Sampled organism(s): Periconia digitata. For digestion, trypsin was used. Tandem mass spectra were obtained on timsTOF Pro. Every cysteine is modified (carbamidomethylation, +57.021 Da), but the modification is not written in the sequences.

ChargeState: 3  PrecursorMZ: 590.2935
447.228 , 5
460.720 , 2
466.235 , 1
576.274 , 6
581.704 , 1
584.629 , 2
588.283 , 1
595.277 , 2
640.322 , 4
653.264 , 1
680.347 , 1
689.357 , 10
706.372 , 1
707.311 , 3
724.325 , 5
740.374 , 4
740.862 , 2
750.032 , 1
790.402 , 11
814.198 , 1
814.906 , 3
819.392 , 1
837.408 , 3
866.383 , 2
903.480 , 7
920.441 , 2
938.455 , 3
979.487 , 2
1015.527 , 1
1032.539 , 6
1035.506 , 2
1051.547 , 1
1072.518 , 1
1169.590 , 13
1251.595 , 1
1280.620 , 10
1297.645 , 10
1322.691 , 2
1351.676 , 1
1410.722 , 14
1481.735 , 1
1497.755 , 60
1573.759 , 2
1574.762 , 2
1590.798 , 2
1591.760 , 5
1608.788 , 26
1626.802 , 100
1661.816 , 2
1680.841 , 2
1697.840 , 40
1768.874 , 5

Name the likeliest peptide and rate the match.
AAESIQHELTLENWK (99%)

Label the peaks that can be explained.
447.228: y3, 466.235: internal SIQH, 576.274: y4, 584.629: prec-NH3³⁺, 640.322: y10-H2O²⁺, 689.357: y5, 740.374: y12-H2O²⁺, 740.862: y12-NH3²⁺, 790.402: y6, 866.383: b8, 903.480: y7, 979.487: b9, 1032.539: y8, 1169.590: y9, 1280.620: y10-NH3, 1297.645: y10, 1410.722: y11, 1497.755: y12, 1608.788: y13-H2O, 1626.802: y13, 1680.841: y14-NH3, 1697.840: y14, 1768.874: prec

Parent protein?
Uncharacterized protein (PDIGIT_LOCUS1215, A0A9W4XK87), residues 57 to 71.

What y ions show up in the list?
y3, y4, y5, y6, y7, y8, y9, y10, y11, y12, y13 and y14.